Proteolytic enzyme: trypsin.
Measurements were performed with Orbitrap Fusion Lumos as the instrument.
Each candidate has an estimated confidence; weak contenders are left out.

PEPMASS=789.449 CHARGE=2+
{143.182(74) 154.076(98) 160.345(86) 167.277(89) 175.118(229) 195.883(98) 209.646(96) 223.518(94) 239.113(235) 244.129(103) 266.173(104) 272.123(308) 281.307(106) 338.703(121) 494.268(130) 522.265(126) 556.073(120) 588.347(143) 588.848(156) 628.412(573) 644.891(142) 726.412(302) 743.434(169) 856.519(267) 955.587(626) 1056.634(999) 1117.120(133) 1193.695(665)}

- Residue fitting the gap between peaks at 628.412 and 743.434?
  The gap comes to 115.022. The residue that fits is aspartate (D), residue mass 115.027.

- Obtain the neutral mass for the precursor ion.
  That works out to 1576.883 Da: (m/z − 1.00728) × 2.

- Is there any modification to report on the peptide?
  No, nothing to report.

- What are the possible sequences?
  GDVIHTVLDILGGIR
Estimated confidence: confident

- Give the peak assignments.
  175.12  y1
239.11  HT internal
244.13  a3
272.12  b3
494.27  a5
522.27  b5
588.35  y11-H2O^2
588.85  y11-H2O^2+i
628.41  y6
644.89  y12-H2O^2
726.41  y7-NH3
743.43  y7
856.52  y8
955.59  y9
1056.63  y10
1193.70  y11

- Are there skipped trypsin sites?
  No, none.

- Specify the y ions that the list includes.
  y1, y6, y7, y8, y9, y10 and y11.

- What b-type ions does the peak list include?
  b3 and b5.